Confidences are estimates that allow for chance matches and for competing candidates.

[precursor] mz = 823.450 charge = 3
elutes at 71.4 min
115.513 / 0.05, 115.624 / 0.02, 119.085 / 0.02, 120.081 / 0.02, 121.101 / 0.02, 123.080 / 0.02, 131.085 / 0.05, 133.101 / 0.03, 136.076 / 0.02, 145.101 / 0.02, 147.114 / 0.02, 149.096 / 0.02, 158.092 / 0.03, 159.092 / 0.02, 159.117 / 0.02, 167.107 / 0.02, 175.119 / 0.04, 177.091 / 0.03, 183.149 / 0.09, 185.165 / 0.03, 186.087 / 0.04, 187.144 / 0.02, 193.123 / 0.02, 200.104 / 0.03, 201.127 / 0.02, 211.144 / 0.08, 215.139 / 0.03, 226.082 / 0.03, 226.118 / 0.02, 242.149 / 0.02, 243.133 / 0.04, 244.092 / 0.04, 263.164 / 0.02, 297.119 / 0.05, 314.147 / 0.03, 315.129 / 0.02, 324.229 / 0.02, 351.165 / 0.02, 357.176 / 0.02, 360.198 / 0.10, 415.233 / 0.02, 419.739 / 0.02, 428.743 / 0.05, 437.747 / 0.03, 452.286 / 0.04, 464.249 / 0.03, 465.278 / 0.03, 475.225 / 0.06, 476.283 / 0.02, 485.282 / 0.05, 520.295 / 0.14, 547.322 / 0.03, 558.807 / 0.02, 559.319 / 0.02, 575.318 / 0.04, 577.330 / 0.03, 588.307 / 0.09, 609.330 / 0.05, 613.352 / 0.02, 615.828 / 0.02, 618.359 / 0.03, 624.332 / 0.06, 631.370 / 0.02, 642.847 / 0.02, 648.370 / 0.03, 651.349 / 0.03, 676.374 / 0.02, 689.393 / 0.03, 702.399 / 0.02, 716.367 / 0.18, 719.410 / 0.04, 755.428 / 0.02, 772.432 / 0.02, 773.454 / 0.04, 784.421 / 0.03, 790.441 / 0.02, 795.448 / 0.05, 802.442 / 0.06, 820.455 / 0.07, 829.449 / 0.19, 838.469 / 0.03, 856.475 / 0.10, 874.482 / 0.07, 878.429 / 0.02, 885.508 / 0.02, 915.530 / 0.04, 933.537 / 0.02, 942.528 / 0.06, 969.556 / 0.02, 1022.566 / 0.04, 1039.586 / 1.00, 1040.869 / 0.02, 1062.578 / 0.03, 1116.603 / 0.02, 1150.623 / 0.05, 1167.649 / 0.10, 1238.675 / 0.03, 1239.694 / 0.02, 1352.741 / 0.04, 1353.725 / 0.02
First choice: NK[+162.0528]IIAATIENAQPILQIDNAR [toss-up, 50%]; else something unlisted [toss-up, 50%]
Measured neutral mass: 2467.328 Da
Fragment annotation: 158.09 -> y1-NH3; 175.12 -> y1; 183.15 -> internal-PI-CO; 186.09 -> internal-NA; 187.14 -> internal-TI-CO; 200.10 -> internal-AQ; 211.14 -> internal-PI; 215.14 -> internal-TI; 226.08 -> internal-EN-H2O; 226.12 -> internal-QP; 242.15 -> internal-LQ; 243.13 -> internal-IE; 244.09 -> internal-EN; 297.12 -> internal-ENA-H2O; 314.15 -> internal-NAQ; 315.13 -> internal-ENA; 324.23 -> internal-PIL; 357.18 -> internal-IEN; 360.20 -> y3; 415.23 -> y7++; 428.74 -> b7-H2O++; 437.75 -> b7++; 452.29 -> internal-QPIL; 475.23 -> y4; 485.28 -> b8-H2O++; 520.30 -> y9++; 558.81 -> b9++; 575.32 -> y10-H2O++; 588.31 -> y5; 613.35 -> b4-H2O; 615.83 -> b10++; 631.37 -> b4; 642.85 -> b11-NH3++; 651.35 -> b11++; 702.40 -> b5; 716.37 -> y6; 755.43 -> b6-H2O; 773.45 -> b6; 820.46 -> b14++; 829.45 -> y7; 856.48 -> b7-H2O; 874.48 -> b7; 942.53 -> y8; 969.56 -> b8-H2O; 1022.57 -> y9-NH3; 1039.59 -> y9; 1116.60 -> b9; 1150.62 -> y10-NH3; 1167.65 -> y10; 1238.68 -> y11; 1352.74 -> y12

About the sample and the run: Taxon: Homo sapiens. Experimental condition: material: laser-microdissected kidney biopsy tissue (FFPE); clinical group: idiopathic nephrotic syndrome. Digestion of the proteins employed trypsin. Mass spectrometer: Orbitrap Exploris 480. Fragmentation method: HCD.